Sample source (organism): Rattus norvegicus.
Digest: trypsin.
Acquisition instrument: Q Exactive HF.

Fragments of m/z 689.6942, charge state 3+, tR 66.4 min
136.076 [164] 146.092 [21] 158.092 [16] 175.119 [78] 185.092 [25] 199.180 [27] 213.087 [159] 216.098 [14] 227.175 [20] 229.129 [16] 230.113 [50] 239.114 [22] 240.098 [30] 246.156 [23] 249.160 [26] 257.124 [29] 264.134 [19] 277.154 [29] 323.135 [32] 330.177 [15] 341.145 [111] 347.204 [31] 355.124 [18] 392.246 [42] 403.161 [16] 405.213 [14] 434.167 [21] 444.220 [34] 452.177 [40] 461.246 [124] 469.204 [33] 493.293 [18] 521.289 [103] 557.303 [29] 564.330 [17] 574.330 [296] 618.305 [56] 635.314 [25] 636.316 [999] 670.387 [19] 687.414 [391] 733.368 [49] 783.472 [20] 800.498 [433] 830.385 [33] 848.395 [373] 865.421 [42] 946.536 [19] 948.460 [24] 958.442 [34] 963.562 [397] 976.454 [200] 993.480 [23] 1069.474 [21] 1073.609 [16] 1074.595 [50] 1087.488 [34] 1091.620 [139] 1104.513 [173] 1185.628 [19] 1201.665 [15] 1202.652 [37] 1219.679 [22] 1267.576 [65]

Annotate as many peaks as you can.
175.119 -> y_1 +R, 246.156 -> y_2 +A, 347.204 -> y_3 +T, 461.246 -> y_4 +N, 574.330 -> y_5 +L, 687.414 -> y_6 +I, 800.498 -> y_7 +L, 963.562 -> y_8 +Y, 1091.620 -> y_9 +Q, 1219.679 -> y_10 +Q, 392.246 -> b_1 +[TMTpro]-S, 521.289 -> b_2 +E, 636.316 -> b_3 +D, 733.368 -> b_4 +P, 848.395 -> b_5 +D, 976.454 -> b_6 +Q, 1104.513 -> b_7 +Q, 1267.576 -> b_8 +Y, 158.092 -> y_1-NH3, 229.129 -> y_2-NH3, 330.177 -> y_3-NH3, 444.220 -> y_4-NH3, 557.303 -> y_5-NH3, 670.387 -> y_6-NH3, 783.472 -> y_7-NH3, 946.536 -> y_8-NH3, 1073.609 -> y_9-H2O, 1074.595 -> y_9-NH3, 1201.665 -> y_10-H2O, 1202.652 -> y_10-NH3, 618.305 -> b_3-H2O, 830.385 -> b_5-H2O, 958.442 -> b_6-H2O, 1087.488 -> b_7-NH3, 493.293 -> a_2, 948.460 -> a_6, 185.092 -> internal-DP-CO, 199.180 -> internal-LI-CO, 213.087 -> internal-DP, 216.098 -> internal-NT, 227.175 -> internal-LI, 249.160 -> internal-YL-CO, 257.124 -> internal-QQ, 277.154 -> internal-YL, 341.145 -> internal-PDQ, 405.213 -> internal-QYL, 469.204 -> internal-PDQQ, 136.076 -> Y immonium

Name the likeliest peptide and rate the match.
[TMTpro]-SEDPDQQYLILNTAR (firm)

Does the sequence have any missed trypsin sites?
Missed cleavages: none.